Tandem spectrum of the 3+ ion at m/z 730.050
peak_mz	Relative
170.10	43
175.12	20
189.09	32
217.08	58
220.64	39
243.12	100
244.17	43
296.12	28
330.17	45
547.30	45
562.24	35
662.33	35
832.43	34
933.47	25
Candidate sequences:
- SELAMPSELALLTAVDVWSR | 0.90
Modified residues: none
Bonds covered: 7 of 19
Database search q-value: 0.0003
Neutral mass: 2187.128 Da
Residues whose order the peaks leave open: S1-E2, A4-L12, A14-V15, V17-S19
Interpreted peaks:
217.08,b2
547.30,y4
330.17,b3
662.33,y5
832.43,y7
189.09,a2
933.47,y8
175.12,y1

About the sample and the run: Sample from Equus caballus. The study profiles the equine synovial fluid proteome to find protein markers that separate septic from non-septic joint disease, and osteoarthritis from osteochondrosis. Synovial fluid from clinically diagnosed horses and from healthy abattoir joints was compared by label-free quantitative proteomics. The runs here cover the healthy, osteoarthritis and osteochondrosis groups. Experimental condition: material: synovial fluid; health: osteochondrosis; extract: ProteoMiner low-abundance protein enrichment, on-bead tryptic digest. The protease here was trypsin. Spectra from Q Exactive.